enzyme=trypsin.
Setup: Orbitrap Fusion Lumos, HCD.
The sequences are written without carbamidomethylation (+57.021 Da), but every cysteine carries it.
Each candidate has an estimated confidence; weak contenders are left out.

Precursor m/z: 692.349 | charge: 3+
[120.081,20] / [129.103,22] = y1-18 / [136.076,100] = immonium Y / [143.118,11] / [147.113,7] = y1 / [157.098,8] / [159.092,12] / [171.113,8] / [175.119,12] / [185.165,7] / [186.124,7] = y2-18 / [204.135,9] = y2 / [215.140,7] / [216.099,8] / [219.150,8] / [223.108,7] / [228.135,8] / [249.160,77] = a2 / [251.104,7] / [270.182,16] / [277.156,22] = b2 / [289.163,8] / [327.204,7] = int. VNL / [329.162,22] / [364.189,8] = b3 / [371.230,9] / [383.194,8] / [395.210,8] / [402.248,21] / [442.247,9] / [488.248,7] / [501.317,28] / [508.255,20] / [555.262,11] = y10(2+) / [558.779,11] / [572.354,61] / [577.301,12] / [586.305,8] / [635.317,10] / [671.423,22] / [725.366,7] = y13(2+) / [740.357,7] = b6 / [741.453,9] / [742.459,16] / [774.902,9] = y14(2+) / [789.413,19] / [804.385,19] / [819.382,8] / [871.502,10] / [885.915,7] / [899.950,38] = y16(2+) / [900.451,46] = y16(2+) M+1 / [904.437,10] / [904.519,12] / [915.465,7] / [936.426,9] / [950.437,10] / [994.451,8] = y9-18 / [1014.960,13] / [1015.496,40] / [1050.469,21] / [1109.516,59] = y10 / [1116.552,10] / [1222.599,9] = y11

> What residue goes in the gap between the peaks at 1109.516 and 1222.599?
Taking the difference yields 113.083, in agreement with leucine or isoleucine (L/I), residue mass 113.084.

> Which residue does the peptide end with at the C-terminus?
Lysine, written K.

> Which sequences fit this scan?
YLSYVNLLPGKYDETDGK (99%)
Likely co-fragmented peptide: KISELGIYPAVDPLESTSR/3 at m/z 692.37, with y1 175.12, b7 741.45, y7 789.41, y8 904.44, b8 904.52